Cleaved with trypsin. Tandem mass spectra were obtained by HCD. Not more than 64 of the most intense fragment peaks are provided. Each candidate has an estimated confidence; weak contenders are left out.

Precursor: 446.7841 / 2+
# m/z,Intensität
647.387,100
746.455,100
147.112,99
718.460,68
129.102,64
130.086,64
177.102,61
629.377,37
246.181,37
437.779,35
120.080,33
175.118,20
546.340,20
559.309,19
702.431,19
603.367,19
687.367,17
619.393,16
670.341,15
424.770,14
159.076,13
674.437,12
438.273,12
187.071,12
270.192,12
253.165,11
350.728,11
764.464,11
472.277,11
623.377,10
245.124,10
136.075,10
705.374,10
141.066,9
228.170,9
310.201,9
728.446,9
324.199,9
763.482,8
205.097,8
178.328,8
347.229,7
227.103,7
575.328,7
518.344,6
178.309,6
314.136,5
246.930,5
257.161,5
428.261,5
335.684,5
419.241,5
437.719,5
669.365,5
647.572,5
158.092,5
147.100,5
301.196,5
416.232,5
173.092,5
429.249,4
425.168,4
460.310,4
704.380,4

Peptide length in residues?
7 residues long.

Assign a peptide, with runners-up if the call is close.
LRYLTVK (confident)

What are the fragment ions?
y1-H2O+ 129.10; y1-NH3+ 130.09; immonium Y 136.08; y1+ 147.11; y2-H2O+ 228.17; y2+ 246.18; b2-NH3+ 253.17; b2+ 270.19; b5++ 324.20; y3+ 347.23; b3-NH3+ 416.23; prec-H2O++ 437.78; prec-NH3++ 438.27; y4+ 460.31; a4+ 518.34; b4+ 546.34; a5+ 619.39; y5+ 623.38; b5-H2O+ 629.38; b5+ 647.39; a6+ 718.46; b6-H2O+ 728.45; b6+ 746.46

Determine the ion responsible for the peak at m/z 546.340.
The signal at m/z 546.340 corresponds to b4+, namely the first 4 residues (LRYL), charge 1+.

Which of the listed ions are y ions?
y1, y2, y3, y4 and y5.

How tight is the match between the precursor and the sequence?
The computed m/z is 446.7844; the error is therefore -0.6 ppm.